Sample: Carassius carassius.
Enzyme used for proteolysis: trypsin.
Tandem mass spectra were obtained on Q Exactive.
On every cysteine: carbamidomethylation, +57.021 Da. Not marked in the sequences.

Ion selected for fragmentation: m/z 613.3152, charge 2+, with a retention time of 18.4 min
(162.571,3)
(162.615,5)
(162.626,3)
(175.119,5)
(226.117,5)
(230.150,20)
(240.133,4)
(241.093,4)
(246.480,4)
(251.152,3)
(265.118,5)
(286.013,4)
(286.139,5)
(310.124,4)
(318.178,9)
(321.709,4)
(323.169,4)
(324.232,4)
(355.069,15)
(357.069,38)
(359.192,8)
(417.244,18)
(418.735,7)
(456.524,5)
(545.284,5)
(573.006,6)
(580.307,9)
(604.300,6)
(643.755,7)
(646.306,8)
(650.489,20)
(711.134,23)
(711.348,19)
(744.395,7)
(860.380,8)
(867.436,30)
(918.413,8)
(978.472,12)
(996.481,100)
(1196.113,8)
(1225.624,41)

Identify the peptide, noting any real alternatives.
TKEGVMYVGNK (95%)

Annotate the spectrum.
318.178: y3, 417.244: y4, 580.307: y5, 711.348: y6, 867.436: y8, 996.481: y9, 230.150: b2, 359.192: b3, 978.472: y9-H2O, 1225.624: parent, 286.139: int. EGV

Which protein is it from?
Gamma-synuclein (sncgb, A0A6P6QFU0, Carassius auratus), residues 33 to 43; number of other genes with the same peptide: 1.

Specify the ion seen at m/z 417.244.
Peak m/z 417.244 -> y4: the last 4 residues (VGNK), charge 1+.

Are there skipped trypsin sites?
Yes, 1; the enzyme did not cut after K2.

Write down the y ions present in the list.
y3, y4, y5, y6, y8 and y9.